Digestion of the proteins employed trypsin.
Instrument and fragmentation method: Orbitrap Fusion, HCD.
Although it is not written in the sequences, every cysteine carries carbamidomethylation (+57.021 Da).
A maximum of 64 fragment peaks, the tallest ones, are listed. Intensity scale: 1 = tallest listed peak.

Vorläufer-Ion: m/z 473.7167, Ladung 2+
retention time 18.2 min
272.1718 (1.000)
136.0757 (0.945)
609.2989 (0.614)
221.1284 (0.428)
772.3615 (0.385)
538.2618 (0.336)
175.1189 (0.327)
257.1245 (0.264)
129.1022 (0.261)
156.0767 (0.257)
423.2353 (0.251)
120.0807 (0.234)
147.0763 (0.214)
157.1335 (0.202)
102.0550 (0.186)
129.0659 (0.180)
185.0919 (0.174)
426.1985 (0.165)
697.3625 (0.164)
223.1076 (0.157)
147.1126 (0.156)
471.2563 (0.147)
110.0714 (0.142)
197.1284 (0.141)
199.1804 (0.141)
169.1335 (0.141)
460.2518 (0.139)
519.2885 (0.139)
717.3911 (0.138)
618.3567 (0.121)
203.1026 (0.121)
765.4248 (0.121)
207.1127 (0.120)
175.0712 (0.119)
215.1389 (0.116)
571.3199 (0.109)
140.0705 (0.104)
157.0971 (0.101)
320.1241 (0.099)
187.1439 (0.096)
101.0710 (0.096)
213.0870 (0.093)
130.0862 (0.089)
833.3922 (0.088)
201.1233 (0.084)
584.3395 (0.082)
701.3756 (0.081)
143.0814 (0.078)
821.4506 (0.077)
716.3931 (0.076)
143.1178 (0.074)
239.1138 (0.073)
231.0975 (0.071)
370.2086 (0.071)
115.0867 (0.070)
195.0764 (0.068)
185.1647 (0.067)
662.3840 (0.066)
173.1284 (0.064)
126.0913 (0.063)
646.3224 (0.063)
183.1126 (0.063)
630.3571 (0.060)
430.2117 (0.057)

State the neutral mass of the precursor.
It comes to 945.419 Da, via (m/z − 1.00728) × 2.

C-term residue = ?
R, that is, arginine.

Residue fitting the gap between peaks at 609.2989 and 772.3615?
Gap 163.0626: tyrosine (Y), residue mass 163.0633.

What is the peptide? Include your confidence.
- SSYADTFR - 0.99

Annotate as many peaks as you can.
120.0807 [immonium F], 136.0757 [immonium Y], 147.0763 [a2], 175.0712 [b2], 175.1189 [y1], 320.1241 [b3-H2O], 423.2353 [y3], 538.2618 [y4], 609.2989 [y5], 772.3615 [y6]

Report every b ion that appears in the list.
b2.

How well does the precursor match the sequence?
The error is -0.4 ppm, given a calculated m/z of 473.7169.